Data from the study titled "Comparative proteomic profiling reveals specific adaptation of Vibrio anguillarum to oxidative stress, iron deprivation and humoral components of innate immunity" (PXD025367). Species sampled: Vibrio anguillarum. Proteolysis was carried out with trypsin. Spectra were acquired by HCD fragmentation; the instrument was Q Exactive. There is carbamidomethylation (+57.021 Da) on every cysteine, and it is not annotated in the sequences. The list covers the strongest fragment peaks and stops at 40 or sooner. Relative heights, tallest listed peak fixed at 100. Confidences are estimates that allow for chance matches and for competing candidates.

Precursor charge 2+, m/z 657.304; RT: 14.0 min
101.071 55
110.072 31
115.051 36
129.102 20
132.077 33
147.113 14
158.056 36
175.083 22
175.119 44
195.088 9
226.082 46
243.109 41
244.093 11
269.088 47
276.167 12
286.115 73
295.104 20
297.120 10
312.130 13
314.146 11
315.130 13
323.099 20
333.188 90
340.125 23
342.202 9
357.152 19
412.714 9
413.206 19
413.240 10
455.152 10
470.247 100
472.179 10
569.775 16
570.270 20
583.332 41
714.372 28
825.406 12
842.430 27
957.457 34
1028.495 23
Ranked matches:
  (carb)-NQADQMIHGTR, 0.85
PTMs: carbamylation on the N-terminus
Calculated monoisotopic mass: 1312.5942 Da
Precursor neutral mass: 1312.593 Da
Peaks accounted for:
mz,ion
175.119,y1
276.167,y2
333.188,y3
470.247,y4
583.332,y5
714.372,y6
842.430,y7
957.457,y8
1028.495,y9
158.056,b1
286.115,b2
357.152,b3
472.179,b4
825.406,y7-NH3
412.714,y7-H2O 2+
413.206,y7-NH3 2+
569.775,y10-H2O 2+
570.270,y10-NH3 2+
269.088,b2-NH3
340.125,b3-NH3
455.152,b4-NH3
195.088,int HG
244.093,int DQ
315.130,int QAD
101.071,imm Q
110.072,imm H